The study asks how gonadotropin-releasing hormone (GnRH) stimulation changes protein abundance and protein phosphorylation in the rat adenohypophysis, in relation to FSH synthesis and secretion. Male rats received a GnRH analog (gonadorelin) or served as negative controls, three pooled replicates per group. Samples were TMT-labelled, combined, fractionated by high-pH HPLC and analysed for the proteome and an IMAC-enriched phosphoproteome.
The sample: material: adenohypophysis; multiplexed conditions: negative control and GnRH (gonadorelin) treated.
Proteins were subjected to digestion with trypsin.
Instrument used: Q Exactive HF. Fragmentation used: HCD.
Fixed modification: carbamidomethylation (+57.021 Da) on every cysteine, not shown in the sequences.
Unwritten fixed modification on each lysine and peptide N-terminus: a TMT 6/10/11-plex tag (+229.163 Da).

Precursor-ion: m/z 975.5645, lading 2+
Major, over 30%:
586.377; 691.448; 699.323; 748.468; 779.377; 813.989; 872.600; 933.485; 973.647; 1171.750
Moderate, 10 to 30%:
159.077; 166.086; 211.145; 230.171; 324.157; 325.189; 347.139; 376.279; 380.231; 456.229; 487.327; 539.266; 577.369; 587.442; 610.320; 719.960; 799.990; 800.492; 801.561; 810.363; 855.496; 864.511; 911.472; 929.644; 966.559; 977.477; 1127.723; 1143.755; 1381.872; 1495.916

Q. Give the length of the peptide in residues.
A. Its length is 15 residues.

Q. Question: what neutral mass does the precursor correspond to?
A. 1949.114 Da, i.e. (m/z − 1.00728) × 2.

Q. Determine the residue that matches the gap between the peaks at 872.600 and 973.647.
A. Gap: 101.047 | Match: threonine (T) | Residue mass: 101.048

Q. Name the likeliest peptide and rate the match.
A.
#1 KLTATPTPLGGMTGF	very strong, 99%

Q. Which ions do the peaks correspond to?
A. 166.086 = y1, 324.157 = y3, 779.377 = y8, 977.477 = y10, 801.561 = b3, 872.600 = b4, 973.647 = b5, 1171.750 = b7, 586.377 = b7²⁺, 1381.872 = b9, 691.448 = b9²⁺, 719.960 = b10²⁺, 1495.916 = b11, 748.468 = b11²⁺, 813.989 = b12²⁺, 864.511 = b13²⁺, 577.369 = b7-H2O²⁺, 1143.755 = a7, 966.559 = precursor-H2O²⁺, 159.077 = TG internal, 211.145 = PL internal, 325.189 = PLGG internal, 347.139 = GGMT internal, 456.229 = PLGGM internal, 230.171 = intact tag

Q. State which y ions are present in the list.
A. y1, y3, y8 and y10.

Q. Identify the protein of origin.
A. Splicing factor 3B subunit 1 (Sf3b1, G3V7T6), residues 430 to 444; number of other genes with the same peptide: 1.

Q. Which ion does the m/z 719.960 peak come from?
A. That peak, m/z 719.960, is b10²⁺: the first 10 residues (KLTATPTPLG), charge 2+.

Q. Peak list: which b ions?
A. b3, b4, b5, b7, b9, b10, b11, b12 and b13.